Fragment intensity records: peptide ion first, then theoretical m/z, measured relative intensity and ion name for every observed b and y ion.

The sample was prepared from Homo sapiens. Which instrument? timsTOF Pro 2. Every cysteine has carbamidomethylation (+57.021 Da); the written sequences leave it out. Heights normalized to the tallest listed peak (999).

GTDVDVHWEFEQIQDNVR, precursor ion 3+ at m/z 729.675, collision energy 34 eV
274.103 324 b3
372.704 441 y6^2+
373.172 954 b4
388.230 270 y3
503.257 459 y4
587.267 477 b6
631.316 999 y5
658.283 261 b11^2+
724.326 99 b7
744.400 639 y6
800.879 423 y12^2+
850.413 378 y13^2+
872.458 135 y7
910.405 90 b8
1039.448 279 b9
1148.569 477 y9
1186.516 189 b10
1277.612 90 y10
1315.559 108 b11
1443.618 405 b12
1463.691 90 y11

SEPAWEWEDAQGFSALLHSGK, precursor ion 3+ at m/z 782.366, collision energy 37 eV
147.113 563 y1
204.134 70 y2
314.135 152 b3
406.735 765 y8^2+
428.225 266 y4
480.269 379 y9^2+
508.780 683 y10^2+
541.309 291 y5
571.251 63 b5
572.809 171 y11^2+
608.328 145 y12^2+
654.393 367 y6
700.294 164 b6
725.430 417 y7
812.462 999 y8
823.402 424 y15^2+
887.923 209 y16^2+
959.531 247 y9
980.963 63 y17^2+
1015.416 392 b8
1016.482 455 y18^2+
1016.552 63 y10
1065.008 253 y19^2+
1099.993 70 b20^2+
1144.611 171 y11
1215.648 126 y12
1330.675 386 y13
1386.560 63 b12
1459.718 436 y14
1645.797 215 y15

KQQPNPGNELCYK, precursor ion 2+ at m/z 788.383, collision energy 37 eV
310.176 413 y2
385.219 448 b3
470.207 431 y3
583.291 482 y4
596.315 396 b5
712.333 431 y5
826.376 190 y6
980.451 999 y8
1094.494 190 y9
1191.546 413 y10
1319.605 396 y11
1429.653 740 b12

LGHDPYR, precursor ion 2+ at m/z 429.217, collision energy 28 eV
423.199 102 b4
435.235 999 y3
550.262 370 y4
687.321 231 y5
744.342 116 y6

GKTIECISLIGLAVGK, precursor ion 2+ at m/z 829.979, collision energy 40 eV
303.203 785 y3
374.240 333 y4
400.255 999 b4
487.324 583 y5
529.298 404 b5
544.345 654 y6
657.429 797 y7
689.329 262 b6
802.413 452 b7
857.545 690 y9
889.445 119 b8
970.630 714 y10
1002.529 357 b9
1115.613 642 b10
1130.660 701 y11
1172.634 178 b11
1259.703 131 y12
1285.718 416 b12
1356.755 119 b13
1372.787 119 y13
1455.824 369 b14
1473.834 250 y14
1512.845 500 b15